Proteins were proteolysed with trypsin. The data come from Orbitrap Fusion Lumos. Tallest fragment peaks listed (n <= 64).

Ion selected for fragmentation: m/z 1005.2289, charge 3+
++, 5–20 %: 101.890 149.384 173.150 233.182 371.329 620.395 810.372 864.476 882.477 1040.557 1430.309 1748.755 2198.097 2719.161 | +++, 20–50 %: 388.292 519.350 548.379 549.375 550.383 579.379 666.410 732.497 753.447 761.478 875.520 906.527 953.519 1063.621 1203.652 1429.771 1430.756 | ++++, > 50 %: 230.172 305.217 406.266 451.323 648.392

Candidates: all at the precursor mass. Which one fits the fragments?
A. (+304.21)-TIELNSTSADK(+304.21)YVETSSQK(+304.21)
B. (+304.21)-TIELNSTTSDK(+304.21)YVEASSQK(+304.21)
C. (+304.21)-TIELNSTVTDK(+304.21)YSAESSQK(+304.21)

Pick C, (+304.21)-TIELNSTVTDK(+304.21)YSAESSQK(+304.21).

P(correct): 0.99
Labelled peaks: 305.22 cleaved tag, 406.27 b1, 451.32 y1, 519.35 b2, 579.38 y2, 620.40 a3, 648.39 b3, 666.41 y3, 753.45 y4, 761.48 b4, 864.48 y5-H2O, 875.52 b5, 882.48 y5, 953.52 y6, 1040.56 y7